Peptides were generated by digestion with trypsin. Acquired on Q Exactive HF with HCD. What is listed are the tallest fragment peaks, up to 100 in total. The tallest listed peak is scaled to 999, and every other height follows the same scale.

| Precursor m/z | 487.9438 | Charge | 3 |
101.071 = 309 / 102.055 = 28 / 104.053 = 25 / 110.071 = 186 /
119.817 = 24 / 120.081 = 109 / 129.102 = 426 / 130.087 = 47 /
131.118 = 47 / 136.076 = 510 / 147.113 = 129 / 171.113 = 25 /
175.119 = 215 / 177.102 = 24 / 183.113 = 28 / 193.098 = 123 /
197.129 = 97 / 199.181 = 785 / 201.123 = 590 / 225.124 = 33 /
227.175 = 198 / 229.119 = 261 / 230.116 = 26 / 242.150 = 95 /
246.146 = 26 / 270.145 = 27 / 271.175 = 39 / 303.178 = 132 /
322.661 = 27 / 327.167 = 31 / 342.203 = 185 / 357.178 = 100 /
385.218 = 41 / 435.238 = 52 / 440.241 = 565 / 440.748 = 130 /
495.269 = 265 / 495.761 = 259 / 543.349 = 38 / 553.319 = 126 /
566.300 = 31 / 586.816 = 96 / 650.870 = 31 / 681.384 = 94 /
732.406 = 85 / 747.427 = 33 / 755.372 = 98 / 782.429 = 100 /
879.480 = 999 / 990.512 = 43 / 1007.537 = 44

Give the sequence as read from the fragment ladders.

Precursor m/z = 487.9438, charge = 3+, neutral mass = 1460.810 Da.

y ladder, starting at 19.018 for water plus a proton, read from the C-terminus:
y1 175.119: +156.101 = R
y2 303.178: +128.059 = Q
y3 440.241: +137.063 = H
y4 553.319: +113.078 = L/I
y5 681.384: +128.065 = Q
y6 782.429: +101.045 = T
y7 879.480: +97.051 = P
y8 1007.537: +128.057 = Q
Delta mass, final y ion to intact peptide (MH+): 454.28 = a stretch that the mass alone does not identify

Starting from a proton (1.007), the b series reads from the N-terminus:
b2 227.175: +226.168 = maybe L/I + L/I
b3 342.203: +115.028 = D

Between the cleavages of b 342.203 and y 1007.537, by the precursor mass: 113.08 = L/I

What the steps support is <gap 226.168>DLQPTQLHQR; they leave the rest open. I and L are not distinguished.

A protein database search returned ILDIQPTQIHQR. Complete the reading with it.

The gap of 226.168 is IL, calculated 226.168.
Its calculated mass is 1460.810 Da, and the precursor gives 1460.810.

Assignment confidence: 0.99
Interpreted peaks:
879.480 → y7
199.181 → a2
201.123 → internal-LD-CO
440.241 → y3
101.071 → imm. Q
495.269 → y8-H2O²⁺
229.119 → internal-LD
495.761 → y8-NH3²⁺
175.119 → y1
227.175 → b2
110.071 → imm. H
342.203 → b3
303.178 → y2
553.319 → y4
782.429 → y6
357.178 → internal-DIQ
242.150 → internal-IQ
681.384 → y5
1007.537 → y8
990.512 → y8-NH3
327.167 → internal-QPT